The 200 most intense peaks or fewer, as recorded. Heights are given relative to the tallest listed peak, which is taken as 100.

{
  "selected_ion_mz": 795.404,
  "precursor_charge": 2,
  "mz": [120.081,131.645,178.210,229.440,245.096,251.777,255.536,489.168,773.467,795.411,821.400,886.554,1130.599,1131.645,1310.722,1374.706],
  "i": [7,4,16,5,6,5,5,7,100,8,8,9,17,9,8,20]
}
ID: NTPM(+15.99)DEIPFLAVAR (90%)
Molecular formula: C70H112N18O22S
Intensity explained: 71%
Observed mass: 1588.793 Da
Order not fixed by the main ion series: N1-T2, P3-M4, D5-E6, P8-R14
Ion assignments: 773.467 [y(7)], 886.554 [y(8)], 1130.599 [y(10)], 1374.706 [y(12)], 245.096 [PM(+15.99) internal], 489.168 [PM(+15.99)DE internal], 120.081 [immonium F]

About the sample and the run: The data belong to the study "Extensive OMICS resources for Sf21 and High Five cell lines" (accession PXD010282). The study's record names Spodoptera frugiperda and Trichoplusia ni. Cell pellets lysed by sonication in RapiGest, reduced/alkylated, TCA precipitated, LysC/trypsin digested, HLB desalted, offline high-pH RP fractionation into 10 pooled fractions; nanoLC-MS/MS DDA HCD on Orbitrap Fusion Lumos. The sample: strain: High Five; material: cells; extract: tryptic peptides, high pH reversed-phase prefractionated; method: MaxQuant Andromeda peak list, HCD FTMS. The proteins were cleaved with trypsin. Peaks come from MaxQuant's processed lists, in which most multiply charged fragments are given as 1+.